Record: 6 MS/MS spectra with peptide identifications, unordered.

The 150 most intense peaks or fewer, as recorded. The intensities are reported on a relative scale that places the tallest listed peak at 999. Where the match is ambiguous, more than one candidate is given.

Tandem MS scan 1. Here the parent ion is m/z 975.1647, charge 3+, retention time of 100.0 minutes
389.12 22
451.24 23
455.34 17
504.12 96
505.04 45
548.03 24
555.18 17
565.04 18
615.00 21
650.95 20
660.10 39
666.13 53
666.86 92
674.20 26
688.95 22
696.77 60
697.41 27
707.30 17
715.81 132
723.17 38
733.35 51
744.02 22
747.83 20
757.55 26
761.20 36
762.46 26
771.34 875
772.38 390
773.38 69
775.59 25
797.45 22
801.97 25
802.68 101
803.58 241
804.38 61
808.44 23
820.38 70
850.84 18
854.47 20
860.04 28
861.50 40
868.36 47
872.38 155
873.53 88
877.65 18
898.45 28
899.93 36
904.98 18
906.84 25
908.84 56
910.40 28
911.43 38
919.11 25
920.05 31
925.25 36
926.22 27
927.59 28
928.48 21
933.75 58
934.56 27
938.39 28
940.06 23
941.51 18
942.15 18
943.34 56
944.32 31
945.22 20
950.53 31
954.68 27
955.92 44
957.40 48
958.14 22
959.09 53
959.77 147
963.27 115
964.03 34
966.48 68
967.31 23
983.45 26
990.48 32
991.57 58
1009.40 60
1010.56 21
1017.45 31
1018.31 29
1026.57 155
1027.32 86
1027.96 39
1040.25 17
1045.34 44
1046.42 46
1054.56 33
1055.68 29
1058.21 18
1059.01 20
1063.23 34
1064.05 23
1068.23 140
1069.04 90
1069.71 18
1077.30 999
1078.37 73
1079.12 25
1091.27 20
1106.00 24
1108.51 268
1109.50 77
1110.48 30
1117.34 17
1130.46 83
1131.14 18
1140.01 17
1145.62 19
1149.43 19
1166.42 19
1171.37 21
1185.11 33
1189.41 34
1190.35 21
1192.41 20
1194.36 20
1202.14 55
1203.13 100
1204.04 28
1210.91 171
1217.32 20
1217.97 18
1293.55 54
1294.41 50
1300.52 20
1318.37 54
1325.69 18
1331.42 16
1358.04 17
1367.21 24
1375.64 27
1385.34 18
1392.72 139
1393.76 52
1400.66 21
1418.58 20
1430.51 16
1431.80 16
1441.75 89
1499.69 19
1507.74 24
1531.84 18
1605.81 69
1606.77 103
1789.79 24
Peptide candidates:
  [+304.2071]-EFSNQVVGQVNVEMDATPGIDLTR	very high, 99%
PTMs: a TMTpro tag on the N-terminus | Chemical formula: C119[13C]7H204N32[15N]2O43S | Order not shown by the fragments: E1-Q5, G8-Q9, N11-V12, M14-D15, P18-I20, L22-R24
Peak assignments: 1077.30 is b17^2 | 771.34 is y7 | 772.38 is y7 isotope | 1108.51 is b7 | 803.58 is b12^2 | 1210.91 is b20^2 | 1026.57 is b16^2 | 872.38 is y8 | 1068.23 is b17-H2O^2 | 1392.72 is b10 | 504.12 is y4 | 873.53 is y8 isotope | 1109.50 is b7 isotope | 1605.81 is b12 | 1009.40 is b6 | 943.34 is y9 | 1293.55 is b9 | 1393.76 is b10 isotope | 1294.41 is b9 isotope | 1189.41 is y11 | 944.32 is y9 isotope | 910.40 is b5 | 389.12 is y3 | 1010.56 is b6 isotope | 1190.35 is y11 isotope

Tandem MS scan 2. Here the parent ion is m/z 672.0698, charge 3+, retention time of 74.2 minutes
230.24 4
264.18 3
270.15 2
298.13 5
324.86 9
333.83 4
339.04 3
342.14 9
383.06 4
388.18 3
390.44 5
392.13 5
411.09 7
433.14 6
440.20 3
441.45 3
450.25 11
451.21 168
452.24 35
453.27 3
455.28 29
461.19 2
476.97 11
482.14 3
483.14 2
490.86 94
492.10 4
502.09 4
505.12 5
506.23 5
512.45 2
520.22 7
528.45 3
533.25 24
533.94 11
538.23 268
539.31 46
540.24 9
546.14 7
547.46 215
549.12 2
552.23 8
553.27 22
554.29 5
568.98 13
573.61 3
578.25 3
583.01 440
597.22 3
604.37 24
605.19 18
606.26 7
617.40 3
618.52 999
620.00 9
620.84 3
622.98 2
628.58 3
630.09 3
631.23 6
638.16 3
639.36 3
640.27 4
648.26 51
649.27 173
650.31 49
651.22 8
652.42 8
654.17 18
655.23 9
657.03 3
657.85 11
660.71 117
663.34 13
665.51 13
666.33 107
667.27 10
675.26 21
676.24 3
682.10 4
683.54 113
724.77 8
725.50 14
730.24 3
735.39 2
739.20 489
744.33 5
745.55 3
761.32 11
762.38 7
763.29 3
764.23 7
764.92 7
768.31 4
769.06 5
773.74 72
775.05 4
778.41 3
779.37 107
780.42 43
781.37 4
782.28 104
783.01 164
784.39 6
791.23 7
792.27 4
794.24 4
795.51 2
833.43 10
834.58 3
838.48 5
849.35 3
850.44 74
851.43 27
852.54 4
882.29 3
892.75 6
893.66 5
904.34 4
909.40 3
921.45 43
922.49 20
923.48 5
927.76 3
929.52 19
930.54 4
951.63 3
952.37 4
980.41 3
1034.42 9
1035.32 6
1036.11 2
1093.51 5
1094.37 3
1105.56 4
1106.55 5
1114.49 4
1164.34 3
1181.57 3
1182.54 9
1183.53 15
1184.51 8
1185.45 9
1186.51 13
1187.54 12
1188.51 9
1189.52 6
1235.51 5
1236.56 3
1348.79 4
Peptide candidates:
  [+304.2071]-QLHPEAIAAIQSK[+304.2071]	very high, 99%
PTMs: a TMTpro tag on the N-terminus and a TMTpro tag on K13 | Chemical formula: C78[13C]14H154N20[15N]4O25 | Order not shown by the fragments: Q1-P4
Peak assignments: 618.52 is b9^2 | 739.20 is b11^2 | 583.01 is b8^2 | 538.23 is y2 | 547.46 is b7^2 | 649.27 is y3-NH3 | 451.21 is y1 | 779.37 is y4 | 782.28 is b12^2 or y12-H2O^2 | 490.86 is b6^2 | 850.44 is y5 | 648.26 is y3-H2O | 650.31 is y3-NH3 isotope | 539.31 is y2 isotope | 780.42 is b4 | 921.45 is y6 | 455.28 is b5^2 | 851.43 is y5 isotope | 553.27 is y8^2 | 675.26 is b10^2 | 922.49 is y6 isotope | 781.37 is b4 isotope

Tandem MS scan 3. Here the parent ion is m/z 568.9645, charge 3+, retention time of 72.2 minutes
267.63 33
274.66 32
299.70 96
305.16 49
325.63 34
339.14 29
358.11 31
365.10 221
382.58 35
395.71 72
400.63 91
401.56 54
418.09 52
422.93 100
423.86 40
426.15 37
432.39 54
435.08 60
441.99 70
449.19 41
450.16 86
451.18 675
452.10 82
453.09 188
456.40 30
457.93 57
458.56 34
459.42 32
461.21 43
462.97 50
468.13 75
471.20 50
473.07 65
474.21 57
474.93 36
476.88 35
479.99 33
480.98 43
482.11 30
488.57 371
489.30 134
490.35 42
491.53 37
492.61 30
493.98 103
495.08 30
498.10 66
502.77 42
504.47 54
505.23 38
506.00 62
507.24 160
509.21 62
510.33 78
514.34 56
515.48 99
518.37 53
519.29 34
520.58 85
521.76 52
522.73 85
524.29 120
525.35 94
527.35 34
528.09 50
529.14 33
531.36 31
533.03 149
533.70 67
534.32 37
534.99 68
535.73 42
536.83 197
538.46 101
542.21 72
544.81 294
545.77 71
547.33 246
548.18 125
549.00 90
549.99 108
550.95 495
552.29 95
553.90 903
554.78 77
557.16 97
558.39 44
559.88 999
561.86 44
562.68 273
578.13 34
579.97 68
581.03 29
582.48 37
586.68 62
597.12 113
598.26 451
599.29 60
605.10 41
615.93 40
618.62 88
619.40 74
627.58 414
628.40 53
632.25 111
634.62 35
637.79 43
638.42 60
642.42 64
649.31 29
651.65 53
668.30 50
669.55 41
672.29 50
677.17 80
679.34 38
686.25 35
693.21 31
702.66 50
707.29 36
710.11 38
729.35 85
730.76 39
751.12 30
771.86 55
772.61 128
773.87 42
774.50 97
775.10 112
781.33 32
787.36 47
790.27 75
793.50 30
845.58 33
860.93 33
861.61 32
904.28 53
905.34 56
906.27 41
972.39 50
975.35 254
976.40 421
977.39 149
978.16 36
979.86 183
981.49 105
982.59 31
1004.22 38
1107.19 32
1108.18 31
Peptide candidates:
  [+304.2071]-NEELDAMM[+15.9949]K[+304.2071]	very high, 99%
PTMs: a TMTpro tag on the N-terminus, oxidation on M8 and a TMTpro tag on K9 | Chemical formula: C59[13C]14H123N13[15N]4O24S2 | Order not shown by the fragments: N1-E3
Peak assignments: 553.90 is b7^2 | 451.18 is y1 | 598.26 is y2 | 976.40 is b6 | 627.58 is b8^2 | 488.57 is b6^2 | 365.10 is y3^2 | 453.09 is b5^2 | 977.39 is b6 isotope | 299.70 is y2^2 | 400.63 is y4^2 | 729.35 is y3 | 452.10 is y1 isotope | 677.17 is b3 | 790.27 is b4 | 599.29 is y2 isotope | 905.34 is b5 | 906.27 is b5 isotope

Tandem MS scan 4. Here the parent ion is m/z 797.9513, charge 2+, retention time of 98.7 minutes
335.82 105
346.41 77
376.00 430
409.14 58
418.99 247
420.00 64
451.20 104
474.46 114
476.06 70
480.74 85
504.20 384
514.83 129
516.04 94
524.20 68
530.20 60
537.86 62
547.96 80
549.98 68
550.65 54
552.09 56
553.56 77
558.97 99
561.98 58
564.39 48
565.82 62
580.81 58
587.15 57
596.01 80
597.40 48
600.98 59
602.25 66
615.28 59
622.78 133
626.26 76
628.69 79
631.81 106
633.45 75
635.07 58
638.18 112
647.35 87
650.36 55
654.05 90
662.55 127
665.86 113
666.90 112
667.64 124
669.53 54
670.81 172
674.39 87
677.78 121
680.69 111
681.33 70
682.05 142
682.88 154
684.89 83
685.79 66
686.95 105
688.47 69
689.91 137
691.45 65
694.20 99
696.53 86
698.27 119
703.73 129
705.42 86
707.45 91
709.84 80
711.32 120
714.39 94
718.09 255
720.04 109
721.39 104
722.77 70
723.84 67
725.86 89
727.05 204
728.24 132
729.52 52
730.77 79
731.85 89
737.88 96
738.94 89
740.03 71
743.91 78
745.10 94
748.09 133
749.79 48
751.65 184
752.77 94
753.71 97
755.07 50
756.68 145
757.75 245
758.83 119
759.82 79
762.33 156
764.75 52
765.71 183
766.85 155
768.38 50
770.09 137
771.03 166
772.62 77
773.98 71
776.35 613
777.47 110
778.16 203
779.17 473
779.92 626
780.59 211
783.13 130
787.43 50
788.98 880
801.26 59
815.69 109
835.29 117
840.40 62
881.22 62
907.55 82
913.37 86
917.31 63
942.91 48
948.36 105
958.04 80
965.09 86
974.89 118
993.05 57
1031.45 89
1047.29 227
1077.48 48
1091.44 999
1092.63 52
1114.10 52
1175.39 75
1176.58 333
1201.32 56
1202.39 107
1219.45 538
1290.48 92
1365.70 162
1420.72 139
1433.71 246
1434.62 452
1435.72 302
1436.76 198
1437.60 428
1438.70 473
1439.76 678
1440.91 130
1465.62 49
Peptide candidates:
  [+304.2071]-AQPSLFVEMLR	very high, 98%
PTMs: a TMTpro tag on the N-terminus | Chemical formula: C66[13C]7H120N16[15N]2O19S | Order not shown by the fragments: P3-L5, M9-L10
Peak assignments: 1091.44 is y9 | 788.98 is precursor-H2O^2 | 1219.45 is y10 | 376.00 is b1 | 504.20 is b2 | 1176.58 is b8 | 418.99 is y3 | 1047.29 is b7 | 1420.72 is b10 | 948.36 is b6 | 1290.48 is b9-NH3 | 647.35 is y5 | 547.96 is y4 | 476.06 is a2 | 420.00 is y3 isotope | 530.20 is y4-H2O | 801.26 is b5 | 1092.63 is y9 isotope

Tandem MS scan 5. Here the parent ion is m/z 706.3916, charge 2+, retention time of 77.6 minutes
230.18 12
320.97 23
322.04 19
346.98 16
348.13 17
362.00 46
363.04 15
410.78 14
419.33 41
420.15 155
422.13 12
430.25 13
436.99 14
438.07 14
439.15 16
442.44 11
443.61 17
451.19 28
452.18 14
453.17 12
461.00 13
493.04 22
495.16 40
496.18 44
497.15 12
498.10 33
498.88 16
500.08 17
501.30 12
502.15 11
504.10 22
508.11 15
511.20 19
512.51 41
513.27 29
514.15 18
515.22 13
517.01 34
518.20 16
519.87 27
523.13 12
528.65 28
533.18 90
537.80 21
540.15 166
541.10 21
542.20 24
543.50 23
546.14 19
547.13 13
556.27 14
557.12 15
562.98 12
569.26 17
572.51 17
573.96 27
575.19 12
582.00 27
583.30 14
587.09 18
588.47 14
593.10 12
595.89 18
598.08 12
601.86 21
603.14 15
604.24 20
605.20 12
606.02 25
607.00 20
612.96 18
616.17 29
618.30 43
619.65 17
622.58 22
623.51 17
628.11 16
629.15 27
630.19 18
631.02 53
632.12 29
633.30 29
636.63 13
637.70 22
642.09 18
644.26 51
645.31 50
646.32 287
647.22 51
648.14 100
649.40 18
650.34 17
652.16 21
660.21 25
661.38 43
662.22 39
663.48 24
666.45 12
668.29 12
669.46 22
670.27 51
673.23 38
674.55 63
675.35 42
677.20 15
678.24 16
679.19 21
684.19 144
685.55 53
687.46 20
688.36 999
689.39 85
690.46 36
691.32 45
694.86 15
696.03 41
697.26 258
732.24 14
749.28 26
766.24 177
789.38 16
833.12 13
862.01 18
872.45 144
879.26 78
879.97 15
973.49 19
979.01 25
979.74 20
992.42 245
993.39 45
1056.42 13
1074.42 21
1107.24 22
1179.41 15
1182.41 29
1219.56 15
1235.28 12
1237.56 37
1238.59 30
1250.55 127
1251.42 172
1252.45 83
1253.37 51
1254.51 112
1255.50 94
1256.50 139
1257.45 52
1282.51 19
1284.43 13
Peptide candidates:
  [+304.2071]-DLLPETTYR	very high, 99%
PTMs: a TMTpro tag on the N-terminus | Chemical formula: C57[13C]7H103N13[15N]2O20 | Order not shown by the fragments: P4-E5
Peak assignments: 646.32 is b3 | 697.26 is precursor-H2O^2 | 992.42 is y8 | 766.24 is y6 | 540.15 is y4 | 420.15 is b1 | 872.45 is b5 | 533.18 is b2 | 879.26 is y7 | 647.22 is b3 isotope | 993.39 is y8 isotope | 618.30 is a3 | 1237.56 is b8 | 1238.59 is b8 isotope | 749.28 is y6-NH3 | 652.16 is y5-NH3 | 541.10 is y4 isotope | 1074.42 is b7

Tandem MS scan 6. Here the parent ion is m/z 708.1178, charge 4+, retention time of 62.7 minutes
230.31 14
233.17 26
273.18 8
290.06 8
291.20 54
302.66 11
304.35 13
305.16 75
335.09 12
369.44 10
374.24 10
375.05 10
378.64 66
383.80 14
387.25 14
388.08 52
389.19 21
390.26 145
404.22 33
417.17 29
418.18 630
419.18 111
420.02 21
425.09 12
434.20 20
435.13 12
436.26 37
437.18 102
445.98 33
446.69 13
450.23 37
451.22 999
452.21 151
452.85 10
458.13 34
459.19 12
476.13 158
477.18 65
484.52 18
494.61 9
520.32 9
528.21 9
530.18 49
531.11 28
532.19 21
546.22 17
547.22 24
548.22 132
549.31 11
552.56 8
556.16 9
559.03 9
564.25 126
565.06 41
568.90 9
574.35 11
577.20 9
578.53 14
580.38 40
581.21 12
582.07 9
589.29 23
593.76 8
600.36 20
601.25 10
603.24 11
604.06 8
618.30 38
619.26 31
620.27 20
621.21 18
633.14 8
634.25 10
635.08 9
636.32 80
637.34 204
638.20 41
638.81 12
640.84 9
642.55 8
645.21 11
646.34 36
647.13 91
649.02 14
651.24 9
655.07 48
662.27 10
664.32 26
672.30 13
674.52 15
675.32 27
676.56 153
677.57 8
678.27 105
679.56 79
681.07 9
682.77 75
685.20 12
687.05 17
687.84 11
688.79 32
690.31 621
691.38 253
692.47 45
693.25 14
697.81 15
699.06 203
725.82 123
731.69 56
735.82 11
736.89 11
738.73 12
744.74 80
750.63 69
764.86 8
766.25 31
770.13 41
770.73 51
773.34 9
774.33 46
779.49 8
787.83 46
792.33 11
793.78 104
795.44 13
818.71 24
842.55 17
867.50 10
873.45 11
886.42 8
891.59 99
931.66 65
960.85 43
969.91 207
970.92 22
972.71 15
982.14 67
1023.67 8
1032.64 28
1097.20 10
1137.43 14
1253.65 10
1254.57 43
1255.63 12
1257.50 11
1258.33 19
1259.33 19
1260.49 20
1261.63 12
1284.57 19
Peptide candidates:
  [+304.2071]-DPSTSVPASGAHQPPQTTEGEK[+304.2071]	very high, 99%
PTMs: a TMTpro tag on the N-terminus and a TMTpro tag on K22 | Chemical formula: C108[13C]14H195N29[15N]4O43 | Order not shown by the fragments: D1-V6, P7-Q16
Peak assignments: 451.22 is y1 | 969.91 is y16^2 | 637.34 is y3 | 452.21 is y1 isotope | 891.59 is b6 | 647.13 is y16^3 | 982.14 is b17^2 | 931.66 is b16^2 | 774.33 is b5-H2O | 638.20 is y3 isotope | 580.38 is y2 | 1032.64 is b18^2 | 581.21 is y2 isotope

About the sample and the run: Sample species: Homo sapiens. The study examines how the acetyltransferase KAT8 acts within the NSL and MSL complexes in human cells. For this interactome part, FLAG-tagged NSL complex members (KANSL2, KANSL3, KAT8) were immunoprecipitated from THP-1 cells and compared with parental THP-1 cells, four replicates each, multiplexed with TMTpro. The sample: strain: THP-1; material: cells, anti-FLAG immunoprecipitate; treatment: anti-FLAG pull-down; mixed bait: parental, FLAG-KANSL2, FLAG-KANSL3, FLAG-KAT8. Digested with trypsin. These are CID spectra acquired on Orbitrap Fusion Lumos. MS2 resolution: low (0.5 m/z tolerance).